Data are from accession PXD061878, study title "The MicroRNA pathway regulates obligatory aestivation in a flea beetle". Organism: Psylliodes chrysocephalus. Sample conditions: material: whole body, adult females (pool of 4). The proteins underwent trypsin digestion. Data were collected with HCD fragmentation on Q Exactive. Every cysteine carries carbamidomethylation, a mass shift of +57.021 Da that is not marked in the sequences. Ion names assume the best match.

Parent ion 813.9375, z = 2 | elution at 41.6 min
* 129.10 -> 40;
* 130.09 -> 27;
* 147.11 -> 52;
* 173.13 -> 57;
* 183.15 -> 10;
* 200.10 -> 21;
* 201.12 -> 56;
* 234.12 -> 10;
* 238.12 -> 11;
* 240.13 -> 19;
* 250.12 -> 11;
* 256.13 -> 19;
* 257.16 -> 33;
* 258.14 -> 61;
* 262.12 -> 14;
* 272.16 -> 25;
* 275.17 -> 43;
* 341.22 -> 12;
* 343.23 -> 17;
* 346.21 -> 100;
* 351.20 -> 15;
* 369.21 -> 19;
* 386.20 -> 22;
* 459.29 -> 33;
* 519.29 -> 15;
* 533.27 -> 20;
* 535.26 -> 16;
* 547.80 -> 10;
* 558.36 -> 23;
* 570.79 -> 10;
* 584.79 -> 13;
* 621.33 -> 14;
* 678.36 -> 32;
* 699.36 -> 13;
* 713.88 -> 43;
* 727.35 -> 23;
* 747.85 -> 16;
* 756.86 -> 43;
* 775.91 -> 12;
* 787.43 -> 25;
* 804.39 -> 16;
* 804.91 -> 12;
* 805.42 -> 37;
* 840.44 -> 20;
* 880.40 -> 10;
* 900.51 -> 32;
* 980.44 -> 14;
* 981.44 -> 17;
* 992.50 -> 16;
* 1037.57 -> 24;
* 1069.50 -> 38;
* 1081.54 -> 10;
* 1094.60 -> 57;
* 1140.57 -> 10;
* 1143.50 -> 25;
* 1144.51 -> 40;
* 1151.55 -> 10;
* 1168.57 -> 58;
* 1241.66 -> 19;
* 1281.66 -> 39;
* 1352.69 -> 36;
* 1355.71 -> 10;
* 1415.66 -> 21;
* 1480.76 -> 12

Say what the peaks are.
- y1, 147.11
- y2, 275.17
- y3, 346.21
- y4, 459.29
- y5, 558.36
- y7, 787.43
- y8, 900.51
- y9, 1037.57
- y9++, 519.29
- y10, 1094.60
- y10++, 547.80
- y11, 1241.66
- y11++, 621.33
- y12, 1355.71
- y12++, 678.36
- y13++, 713.88
- b2, 201.12
- b3, 272.16
- b4, 386.20
- b5, 533.27
- b7, 727.35
- b8, 840.44
- b10, 1069.50
- b10++, 535.26
- b11, 1168.57
- b11++, 584.79
- b12, 1281.66
- b13, 1352.69
- b14, 1480.76
- y1-H2O, 129.10
- y1-NH3, 130.09
- y2-H2O, 257.16
- y2-NH3, 258.14
- b11-NH3, 1151.55
- a2, 173.13
- a7, 699.36
- a11, 1140.57
- parent-NH3++, 805.42
- int AQ, 200.10
- int NF-CO, 234.12
- int NF, 262.12

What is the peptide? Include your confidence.
SLANFGHLNDVIAQK
Assignment confidence: 0.99

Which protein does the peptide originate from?
Apolipophorin (PSYICH_LOCUS3168, A0A9P0CET2), residues 474 to 488.

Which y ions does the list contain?
y1, y2, y3, y4, y5, y7, y8, y9, y10, y11, y12 and y13.

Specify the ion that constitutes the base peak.
m/z 346.21: y3, the last 3 residues (AQK), charge 1+.

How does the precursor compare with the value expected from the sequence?
The m/z calculates to 813.9336, so the error is +4.8 ppm.